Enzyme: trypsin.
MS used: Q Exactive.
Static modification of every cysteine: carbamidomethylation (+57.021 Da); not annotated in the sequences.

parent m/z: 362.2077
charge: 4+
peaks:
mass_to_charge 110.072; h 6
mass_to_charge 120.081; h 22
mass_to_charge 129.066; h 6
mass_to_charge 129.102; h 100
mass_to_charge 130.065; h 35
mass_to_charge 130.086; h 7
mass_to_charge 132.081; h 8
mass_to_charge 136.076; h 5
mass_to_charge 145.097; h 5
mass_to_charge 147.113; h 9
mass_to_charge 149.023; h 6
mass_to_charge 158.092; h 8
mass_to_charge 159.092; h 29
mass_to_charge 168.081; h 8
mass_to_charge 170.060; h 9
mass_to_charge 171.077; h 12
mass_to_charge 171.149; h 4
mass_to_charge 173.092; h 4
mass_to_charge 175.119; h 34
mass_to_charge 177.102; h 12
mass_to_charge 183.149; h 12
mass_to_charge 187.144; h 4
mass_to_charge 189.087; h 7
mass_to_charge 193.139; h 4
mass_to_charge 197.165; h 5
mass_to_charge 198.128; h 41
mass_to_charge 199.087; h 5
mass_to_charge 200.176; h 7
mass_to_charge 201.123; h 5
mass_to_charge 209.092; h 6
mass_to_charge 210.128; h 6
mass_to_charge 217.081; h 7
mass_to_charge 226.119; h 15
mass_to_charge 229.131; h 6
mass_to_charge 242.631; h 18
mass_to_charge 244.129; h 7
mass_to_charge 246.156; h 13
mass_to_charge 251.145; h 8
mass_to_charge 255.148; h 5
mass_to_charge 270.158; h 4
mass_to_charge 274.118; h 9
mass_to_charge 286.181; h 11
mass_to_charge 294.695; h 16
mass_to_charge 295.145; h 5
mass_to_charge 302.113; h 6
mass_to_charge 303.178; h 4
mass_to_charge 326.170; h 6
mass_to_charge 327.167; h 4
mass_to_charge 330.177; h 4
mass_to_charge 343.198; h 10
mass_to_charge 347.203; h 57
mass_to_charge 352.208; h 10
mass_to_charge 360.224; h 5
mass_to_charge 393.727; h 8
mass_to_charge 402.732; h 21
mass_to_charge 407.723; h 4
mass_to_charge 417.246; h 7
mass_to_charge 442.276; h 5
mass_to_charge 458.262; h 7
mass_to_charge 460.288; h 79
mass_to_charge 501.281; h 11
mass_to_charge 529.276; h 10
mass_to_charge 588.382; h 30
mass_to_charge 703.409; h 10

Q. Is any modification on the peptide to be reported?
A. None to report.

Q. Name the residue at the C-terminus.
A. R (arginine).

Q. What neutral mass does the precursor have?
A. Computed: 1444.802 Da. Method: (m/z − 1.00728) × 4.

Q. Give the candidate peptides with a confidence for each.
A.
1) KVDWLTDKLTAR: firm, 99%

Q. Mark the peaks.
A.
145.097	int TA-CO
158.092	y1-NH3
159.092	immonium W
173.092	int TA
175.119	y1
189.087	int TD-CO
200.176	a2
217.081	int TD
229.131	y2-NH3
244.129	int DK
246.156	y2
274.118	int DW-CO
286.181	y5-NH3++
294.695	y5++
302.113	int DW
326.170	b3-NH3
330.177	y3-NH3
343.198	b3
347.203	y3
352.208	y6++
393.727	y7-H2O++
402.732	y7++
442.276	y4-H2O
458.262	int LTDK
460.288	y4
501.281	a4
529.276	b4
588.382	y5
703.409	y6

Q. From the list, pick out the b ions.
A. b3 and b4.